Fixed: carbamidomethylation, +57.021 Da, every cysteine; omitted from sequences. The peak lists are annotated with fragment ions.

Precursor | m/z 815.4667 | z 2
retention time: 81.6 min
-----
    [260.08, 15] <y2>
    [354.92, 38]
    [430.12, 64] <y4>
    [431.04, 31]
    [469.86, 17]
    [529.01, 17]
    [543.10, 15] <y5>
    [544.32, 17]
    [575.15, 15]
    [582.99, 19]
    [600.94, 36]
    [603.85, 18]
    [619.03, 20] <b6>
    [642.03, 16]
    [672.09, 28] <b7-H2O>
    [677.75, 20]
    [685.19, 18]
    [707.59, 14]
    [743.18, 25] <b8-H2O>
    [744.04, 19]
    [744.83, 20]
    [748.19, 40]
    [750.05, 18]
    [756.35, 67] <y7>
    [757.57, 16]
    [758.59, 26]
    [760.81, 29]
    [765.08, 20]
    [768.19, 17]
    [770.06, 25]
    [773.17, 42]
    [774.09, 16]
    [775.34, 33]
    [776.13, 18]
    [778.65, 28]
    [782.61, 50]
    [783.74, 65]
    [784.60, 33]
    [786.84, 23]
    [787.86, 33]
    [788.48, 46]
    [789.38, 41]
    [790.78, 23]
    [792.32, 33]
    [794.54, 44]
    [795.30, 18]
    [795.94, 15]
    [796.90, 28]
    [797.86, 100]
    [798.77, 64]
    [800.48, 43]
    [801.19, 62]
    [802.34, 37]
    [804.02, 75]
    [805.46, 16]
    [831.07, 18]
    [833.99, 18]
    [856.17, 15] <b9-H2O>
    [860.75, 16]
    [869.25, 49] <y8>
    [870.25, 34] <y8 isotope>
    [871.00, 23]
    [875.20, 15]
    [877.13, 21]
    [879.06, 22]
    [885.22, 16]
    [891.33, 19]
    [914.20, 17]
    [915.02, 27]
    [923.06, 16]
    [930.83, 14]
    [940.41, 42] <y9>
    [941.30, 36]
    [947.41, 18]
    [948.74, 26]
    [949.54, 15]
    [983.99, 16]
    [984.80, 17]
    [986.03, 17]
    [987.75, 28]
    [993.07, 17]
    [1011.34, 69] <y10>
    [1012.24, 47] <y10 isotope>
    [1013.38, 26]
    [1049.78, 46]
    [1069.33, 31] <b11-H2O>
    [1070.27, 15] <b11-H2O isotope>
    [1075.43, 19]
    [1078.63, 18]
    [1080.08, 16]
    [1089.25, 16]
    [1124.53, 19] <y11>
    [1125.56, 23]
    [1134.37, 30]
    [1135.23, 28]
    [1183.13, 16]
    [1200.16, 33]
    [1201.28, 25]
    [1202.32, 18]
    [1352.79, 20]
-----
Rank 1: EGM(ox)ATLAALNVLGIIK
Estimated probability: 0.99
Elemental formula: C72H128N18O22S; Backbone bonds with an ion: 8 of 15; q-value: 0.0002

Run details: Untargeted LC-MS runs of samples labelled Opuntia (prickly pear cactus), in two groups coded E and EndoR that were acquired on different occasions. The protease used was trypsin. The technique used to fragment the peptides was CID. Fragments were measured at unit resolution, so match them within 0.5 m/z.